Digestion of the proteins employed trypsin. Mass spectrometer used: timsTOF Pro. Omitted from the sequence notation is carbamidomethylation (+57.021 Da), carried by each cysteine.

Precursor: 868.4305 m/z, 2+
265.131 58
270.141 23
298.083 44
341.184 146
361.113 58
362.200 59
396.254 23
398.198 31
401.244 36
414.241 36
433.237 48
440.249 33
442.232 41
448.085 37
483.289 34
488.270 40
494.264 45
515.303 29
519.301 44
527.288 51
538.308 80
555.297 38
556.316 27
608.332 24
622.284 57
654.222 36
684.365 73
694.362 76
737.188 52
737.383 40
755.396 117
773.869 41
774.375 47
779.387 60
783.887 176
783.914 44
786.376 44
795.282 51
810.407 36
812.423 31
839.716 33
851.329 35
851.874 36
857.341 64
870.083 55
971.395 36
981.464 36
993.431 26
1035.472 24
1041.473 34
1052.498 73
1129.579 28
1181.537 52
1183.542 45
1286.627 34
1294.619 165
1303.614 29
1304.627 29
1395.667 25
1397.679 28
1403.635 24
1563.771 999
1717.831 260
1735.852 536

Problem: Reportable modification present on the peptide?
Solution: Nope.

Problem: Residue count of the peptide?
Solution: 17 residues long.

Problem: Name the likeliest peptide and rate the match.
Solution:
- ATPATLEAGNDYVAQSK 0.99

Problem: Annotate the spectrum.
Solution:
362.200 → y3
433.237 → y4
810.407 → y7
981.464 → y9
1052.498 → y10
1181.537 → y11
1294.619 → y12
1395.667 → y13
1563.771 → y15
270.141 → b3
341.184 → b4
442.232 → b5
684.365 → b7
755.396 → b8
812.423 → b9
1041.473 → b11
1303.614 → b13
1035.472 → y10-17
773.869 → y15-17^2+
737.383 → b8-18
1735.852 → prec
774.375 → y15-17^2+ iso1
1304.627 → b13 iso1

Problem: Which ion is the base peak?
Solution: Identity of m/z 1563.771: y15 - the last 15 residues (PATLEAGNDYVAQSK), charge 1+.

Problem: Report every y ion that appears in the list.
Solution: y3, y4, y7, y9, y10, y11, y12, y13 and y15.

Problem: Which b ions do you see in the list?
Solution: b3, b4, b5, b7, b8, b9, b11 and b13.

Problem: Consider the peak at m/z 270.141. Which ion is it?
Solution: It is b3 at m/z 270.141: the first 3 residues (ATP), charge 1+.